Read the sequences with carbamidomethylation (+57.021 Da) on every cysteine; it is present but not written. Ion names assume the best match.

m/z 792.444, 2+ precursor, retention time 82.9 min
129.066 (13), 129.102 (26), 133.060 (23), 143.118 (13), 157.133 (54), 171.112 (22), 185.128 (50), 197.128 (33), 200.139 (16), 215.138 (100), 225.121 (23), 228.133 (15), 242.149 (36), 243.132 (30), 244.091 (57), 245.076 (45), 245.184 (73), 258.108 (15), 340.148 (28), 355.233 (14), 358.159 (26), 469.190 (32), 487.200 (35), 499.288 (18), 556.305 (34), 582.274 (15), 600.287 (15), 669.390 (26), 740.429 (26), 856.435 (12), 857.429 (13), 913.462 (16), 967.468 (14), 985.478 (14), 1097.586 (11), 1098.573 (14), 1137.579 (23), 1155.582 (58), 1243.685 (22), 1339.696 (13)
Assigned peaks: int. LG-CO (143.12) | int. LA-CO (157.13) | int. LG (171.11) | int. LA (185.13) | a2 (215.14) | b2-H2O (225.12) | int. QL (242.15) | b2 (243.13) | int. DE (245.08) | y2 (245.18) | int. EQ (258.11) | b3-H2O (340.15) | int. LGLA (355.23) | b3 (358.16) | b4-H2O (469.19) | b4 (487.20) | int. LKEQ (499.29) | b5-H2O (582.27) | b5 (600.29) | b8-H2O (967.47) | b8 (985.48) | b10-H2O (1137.58) | b10 (1155.58) | b12 (1339.70)
Shortlist: {"EIDELKEQLGLALL": "almost certain, 99%"}
PTMs: none | Theoretical neutral mass: 1582.8818 Da | Cleavages seen: 7 of 13 | From protein: Uncharacterized protein (8030474K03Rik, Q8BZY1) | Organism: Mus musculus | Precursor neutral mass: 1582.873 Da | Order not fixed by the main ion series: E1-I2, K6-Q8, L9-G10, L11-A12

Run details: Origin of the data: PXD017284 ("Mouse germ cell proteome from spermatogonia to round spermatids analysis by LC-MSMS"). Sample species: Mus musculus. Conditions of this sample: material: male germ cells; fraction: fraction 1. Proteolytic enzyme: trypsin. Note that the data were acquired on Q Exactive HF with HCD fragmentation.